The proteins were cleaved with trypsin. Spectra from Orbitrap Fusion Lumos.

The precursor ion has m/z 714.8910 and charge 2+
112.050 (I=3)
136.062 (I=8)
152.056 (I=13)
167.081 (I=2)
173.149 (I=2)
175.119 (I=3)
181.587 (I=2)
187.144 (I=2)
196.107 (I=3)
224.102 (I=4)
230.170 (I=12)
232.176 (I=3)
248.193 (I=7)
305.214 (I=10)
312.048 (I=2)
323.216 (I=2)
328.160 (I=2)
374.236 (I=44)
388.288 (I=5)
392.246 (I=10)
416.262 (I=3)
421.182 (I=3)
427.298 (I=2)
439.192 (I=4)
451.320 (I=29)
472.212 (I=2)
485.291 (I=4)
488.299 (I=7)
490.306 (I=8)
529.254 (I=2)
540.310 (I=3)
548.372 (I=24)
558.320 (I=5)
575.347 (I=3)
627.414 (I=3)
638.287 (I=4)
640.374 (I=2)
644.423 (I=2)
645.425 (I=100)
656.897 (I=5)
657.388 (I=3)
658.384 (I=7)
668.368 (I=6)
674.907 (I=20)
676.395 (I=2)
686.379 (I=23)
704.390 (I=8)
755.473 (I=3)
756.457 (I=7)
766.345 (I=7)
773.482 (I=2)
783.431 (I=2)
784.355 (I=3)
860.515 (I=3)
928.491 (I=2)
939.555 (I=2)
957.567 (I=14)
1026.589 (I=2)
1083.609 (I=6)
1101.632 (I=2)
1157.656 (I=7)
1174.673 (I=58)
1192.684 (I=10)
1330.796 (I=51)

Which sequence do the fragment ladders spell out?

The precursor's neutral mass is 1427.767 Da, given m/z 714.8910 and charge 2+.

y series, C-terminal end first, starting from the mass of water plus a proton (19.018):
y1 451.320: +432.302 = K(+304.21)
y2 548.372: +97.052 = P
y3 645.425: +97.053 = P
y4 773.482: +128.057 = Q
y5 860.515: +87.033 = S
y6 957.567: +97.052 = P
The gap from the last y ion to the whole peptide (MH+) is 471.21, which corresponds to S(+79.97) with the terminal +304.21

The b-ion series, read from the N-terminus, with a start of 1.007 (one proton):
b1 472.212: +471.205 = S(+79.97) with the terminal +304.21
b? 784.355: +312.143 = an unassigned stretch
Subtract the last b ion from the whole peptide (MH+, less water): 626.41 = an unassigned stretch

The match is (+304.21)-S(+79.97)PSQPPK(+304.21) (calculated mass 1427.767 Da).

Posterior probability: 0.99
Peak labels: 451.32 -> y1, 548.37 -> y2, 645.43 -> y3, 773.48 -> y4, 860.52 -> y5, 957.57 -> y6, 472.21 -> b1, 784.36 -> b4, 627.41 -> y3-H2O, 755.47 -> y4-H2O, 756.46 -> y4-NH3, 939.56 -> y6-H2O, 558.32 -> b3-H3PO4, 638.29 -> b3-H2O, 686.38 -> b4-H3PO4, 766.35 -> b4-H2O, 783.43 -> b5-H3PO4, 305.21 -> whole tag